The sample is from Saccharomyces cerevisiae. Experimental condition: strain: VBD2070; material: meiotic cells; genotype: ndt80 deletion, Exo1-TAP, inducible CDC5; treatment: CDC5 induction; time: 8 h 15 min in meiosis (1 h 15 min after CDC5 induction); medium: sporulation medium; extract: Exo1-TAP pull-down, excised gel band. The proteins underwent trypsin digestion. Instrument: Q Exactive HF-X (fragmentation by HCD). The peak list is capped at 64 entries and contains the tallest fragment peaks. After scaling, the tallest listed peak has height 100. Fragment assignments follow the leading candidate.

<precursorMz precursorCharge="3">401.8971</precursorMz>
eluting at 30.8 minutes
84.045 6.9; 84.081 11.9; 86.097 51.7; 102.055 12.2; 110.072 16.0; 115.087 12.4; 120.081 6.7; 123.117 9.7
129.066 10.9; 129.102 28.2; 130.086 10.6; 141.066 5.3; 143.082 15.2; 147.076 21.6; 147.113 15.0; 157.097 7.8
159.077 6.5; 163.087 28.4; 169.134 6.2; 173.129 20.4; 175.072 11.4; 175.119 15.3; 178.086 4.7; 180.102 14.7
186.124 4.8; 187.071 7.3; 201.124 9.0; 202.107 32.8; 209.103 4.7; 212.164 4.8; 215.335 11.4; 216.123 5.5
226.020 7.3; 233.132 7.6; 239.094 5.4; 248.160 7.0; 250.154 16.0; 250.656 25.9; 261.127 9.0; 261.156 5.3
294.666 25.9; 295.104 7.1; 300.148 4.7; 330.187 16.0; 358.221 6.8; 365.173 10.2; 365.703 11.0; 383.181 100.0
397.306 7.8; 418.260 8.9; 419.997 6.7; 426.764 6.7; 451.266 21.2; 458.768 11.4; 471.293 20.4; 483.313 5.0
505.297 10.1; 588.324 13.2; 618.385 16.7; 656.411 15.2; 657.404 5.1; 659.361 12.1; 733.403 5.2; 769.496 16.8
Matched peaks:
  147.113 y1 +K
  261.156 y2 +N
  471.293 y4 +PL
  656.411 y6 +GK
  769.496 y7 +I
  458.768 y8++ +M[Oxidation]
  175.072 b2 +SS
  129.102 y1-H2O
  130.086 y1-NH3
  147.076 a2
  84.081 imm K-NH3
  86.097 imm L/I
Sequence: SSIM[Oxidation]IGKPLNK
Confidence: almost certain
Molecular formula: C52H94N14O16S
Calculated monoisotopic mass: 1202.6693 Da
Intensity explained: 25%
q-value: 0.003
Species: Saccharomyces cerevisiae
Stretches of unproven order: G6-K7, P8-L9